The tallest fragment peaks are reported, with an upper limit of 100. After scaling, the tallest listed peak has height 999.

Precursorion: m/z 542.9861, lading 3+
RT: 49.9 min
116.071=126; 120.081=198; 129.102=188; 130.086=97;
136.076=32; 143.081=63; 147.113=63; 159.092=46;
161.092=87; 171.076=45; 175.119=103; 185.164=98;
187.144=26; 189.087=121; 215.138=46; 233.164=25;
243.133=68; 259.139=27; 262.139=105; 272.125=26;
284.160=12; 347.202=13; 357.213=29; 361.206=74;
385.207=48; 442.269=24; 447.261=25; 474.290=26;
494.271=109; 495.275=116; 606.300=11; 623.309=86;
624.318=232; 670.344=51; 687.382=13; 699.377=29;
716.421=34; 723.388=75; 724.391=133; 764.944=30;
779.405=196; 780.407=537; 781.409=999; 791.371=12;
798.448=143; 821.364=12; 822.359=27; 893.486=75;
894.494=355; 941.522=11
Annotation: 147.113 = y1; 262.139 = y2; 361.206 = y3; 474.290 = y4; 716.421 = y6; 670.344 = b6; 798.448 = b7; 129.102 = y1-18; 130.086 = y1-17; 699.377 = y12-17^2; 781.409 = b7-17; 894.494 = b8-17; 447.261 = b8-18^2; 185.164 = a2; 215.138 = internal IE-28; 243.133 = internal IE
What it could be:
1) VLDRGEKIELLVDK | firm
Modified residues: none; Precursor error: +0.8 ppm; Matched intensity: 47%; Bonds covered: 7 of 13; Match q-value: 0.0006; Precursor neutral mass: 1625.936 Da

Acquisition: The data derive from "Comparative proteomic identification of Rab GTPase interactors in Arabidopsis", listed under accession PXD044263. Origin (species): Arabidopsis thaliana. Peptides were generated by digestion with trypsin. Spectra were acquired on Q Exactive.